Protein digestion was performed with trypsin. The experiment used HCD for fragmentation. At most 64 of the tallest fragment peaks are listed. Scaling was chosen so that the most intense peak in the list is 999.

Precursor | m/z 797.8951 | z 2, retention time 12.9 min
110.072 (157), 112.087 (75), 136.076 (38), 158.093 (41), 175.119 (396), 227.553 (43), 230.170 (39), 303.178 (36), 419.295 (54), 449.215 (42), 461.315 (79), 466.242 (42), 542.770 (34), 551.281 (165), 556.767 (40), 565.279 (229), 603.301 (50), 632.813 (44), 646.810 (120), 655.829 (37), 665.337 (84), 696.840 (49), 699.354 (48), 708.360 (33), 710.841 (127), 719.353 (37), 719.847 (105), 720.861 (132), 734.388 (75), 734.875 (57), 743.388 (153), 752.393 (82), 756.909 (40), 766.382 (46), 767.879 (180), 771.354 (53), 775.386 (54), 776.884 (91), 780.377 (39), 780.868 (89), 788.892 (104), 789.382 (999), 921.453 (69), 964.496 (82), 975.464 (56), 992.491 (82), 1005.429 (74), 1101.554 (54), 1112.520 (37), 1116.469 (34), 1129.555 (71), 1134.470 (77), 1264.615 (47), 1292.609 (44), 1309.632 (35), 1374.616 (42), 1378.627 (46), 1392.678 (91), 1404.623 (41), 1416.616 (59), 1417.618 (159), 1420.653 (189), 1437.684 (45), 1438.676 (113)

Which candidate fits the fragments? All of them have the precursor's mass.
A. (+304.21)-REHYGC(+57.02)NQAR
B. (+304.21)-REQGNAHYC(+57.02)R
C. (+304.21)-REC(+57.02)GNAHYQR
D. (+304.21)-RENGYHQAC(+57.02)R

Choice C ((+304.21)-REC(+57.02)GNAHYQR). Number of matched b and y ions: 6 for A, 6 for B, 14 for C and 6 for D.

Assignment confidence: 0.99
Peak identities:
m/z 789.382: precursor-NH3^2+
m/z 175.119: y1
m/z 565.279: b7^2+
m/z 110.072: imm H
m/z 710.841: b9^2+
m/z 646.810: b8^2+
m/z 788.892: precursor-H2O^2+
m/z 964.496: a6
m/z 992.491: b6
m/z 461.315: b1
m/z 1134.470: y9
m/z 112.087: imm R-NH3
m/z 1005.429: y8
m/z 1129.555: b7
m/z 921.453: b5
m/z 975.464: b6-NH3
m/z 1101.554: a7
m/z 771.354: y6-NH3
m/z 603.301: y4
m/z 1264.615: a8
m/z 1292.609: b8
m/z 449.215: y3-NH3
m/z 466.242: y3
m/z 158.093: y1-NH3
m/z 556.767: b7-NH3^2+
m/z 136.076: imm Y
m/z 1112.520: b7-NH3
m/z 303.178: y2
m/z 1116.469: y9-H2O